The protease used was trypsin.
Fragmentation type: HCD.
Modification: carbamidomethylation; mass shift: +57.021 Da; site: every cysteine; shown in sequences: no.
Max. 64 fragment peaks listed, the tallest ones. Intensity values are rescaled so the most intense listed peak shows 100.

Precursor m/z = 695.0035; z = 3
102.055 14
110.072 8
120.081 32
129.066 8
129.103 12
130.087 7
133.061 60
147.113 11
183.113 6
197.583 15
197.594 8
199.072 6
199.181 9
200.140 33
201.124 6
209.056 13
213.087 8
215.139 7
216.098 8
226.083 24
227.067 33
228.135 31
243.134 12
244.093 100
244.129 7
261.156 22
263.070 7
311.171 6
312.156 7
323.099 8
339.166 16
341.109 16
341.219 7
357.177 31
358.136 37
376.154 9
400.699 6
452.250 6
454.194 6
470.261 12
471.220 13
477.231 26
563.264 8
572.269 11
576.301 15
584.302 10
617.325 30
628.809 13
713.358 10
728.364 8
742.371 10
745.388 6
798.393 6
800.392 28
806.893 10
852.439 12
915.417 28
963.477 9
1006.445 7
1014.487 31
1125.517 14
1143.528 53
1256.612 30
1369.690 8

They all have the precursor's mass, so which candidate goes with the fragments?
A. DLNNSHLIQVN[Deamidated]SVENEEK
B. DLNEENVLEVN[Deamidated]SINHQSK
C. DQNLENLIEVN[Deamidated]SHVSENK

C. Matches (b and y ions) = 1 for A, 1 for B and 19 for C.

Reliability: 99%
Explained peaks: 102.055: imm. E, 110.072: imm. H, 129.103: y1-H2O, 130.087: y1-NH3, 147.113: y1, 200.140: internal NL-CO, 215.139: internal LE-CO, 216.098: a2, 226.083: b2-H2O, 227.067: b2-NH3, 228.135: internal NL, 243.134: internal LE, 244.093: b2, 244.129: y2-NH3, 261.156: y2, 339.166: internal NLE-H2O, 341.109: b3-NH3, 341.219: internal NLI, 357.177: internal NLE, 358.136: b3, 400.699: y7++, 454.194: b4-NH3, 470.261: internal LENL, 471.220: b4, 477.231: y4, 563.264: y10-H2O++, 572.269: y10++, 576.301: y5, 628.809: y11++, 713.358: y6, 742.371: y13++, 800.392: y7, 806.893: y14++, 915.417: y8, 1014.487: y9, 1125.517: y10-H2O, 1143.528: y10, 1256.612: y11, 1369.690: y12